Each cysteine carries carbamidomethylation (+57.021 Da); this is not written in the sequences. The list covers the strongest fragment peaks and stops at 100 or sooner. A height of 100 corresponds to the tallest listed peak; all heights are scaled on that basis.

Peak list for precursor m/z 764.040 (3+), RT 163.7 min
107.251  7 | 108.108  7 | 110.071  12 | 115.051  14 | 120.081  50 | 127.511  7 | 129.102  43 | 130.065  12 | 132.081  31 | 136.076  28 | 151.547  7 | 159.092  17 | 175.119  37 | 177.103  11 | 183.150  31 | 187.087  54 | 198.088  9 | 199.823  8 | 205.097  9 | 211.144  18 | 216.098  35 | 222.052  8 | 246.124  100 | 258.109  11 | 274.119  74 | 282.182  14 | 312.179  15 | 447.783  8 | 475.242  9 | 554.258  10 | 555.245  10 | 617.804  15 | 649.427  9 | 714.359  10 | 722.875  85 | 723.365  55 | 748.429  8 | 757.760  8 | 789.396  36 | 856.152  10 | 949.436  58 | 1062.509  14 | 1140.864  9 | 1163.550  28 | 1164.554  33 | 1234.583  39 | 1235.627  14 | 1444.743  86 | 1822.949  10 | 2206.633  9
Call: SWNTEAGVPLATLCSNLYHR at M+1
Confidence: leaning, 80%
Alternatives: SWN(+0.98)TEAGVPLATLCSNLYHR [doubtful, 5%]
The extra dalton could be deamidation or an isotope peak.
Protein match: Schlafen family member 5 (SLFN5, Q08AF3)
Position in protein: 101-120
Protein's organism: Homo sapiens
Observed mass: 2289.098 Da (M+1 peak)
Peak annotations under the best match:
246.124,a2
1444.743,y12
722.875,y12++
274.119,b2
949.436,y7
1234.583,y10
175.119,y1
789.396,y6
216.098,int NT
1164.554,y9 13C
183.150,int PL-CO
136.076,imm Y
1163.550,y9
211.144,int PL
159.092,imm W
617.804,y10++
312.179,y2
282.182,int PLA
1062.509,y8
110.071,imm H
258.109,int EAG
714.359,y12-NH3++
198.088,int NT-H2O
475.242,y3

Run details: The sample originates from Homo sapiens. The sample: material: peripheral blood mononuclear cells; treatment: inflammatory stimulation plus dexamethasone; extract: nuclear proteins; method: Q Exactive LC-MS/MS. The protein sample was treated with trypsin for digestion. Frag. method: HCD.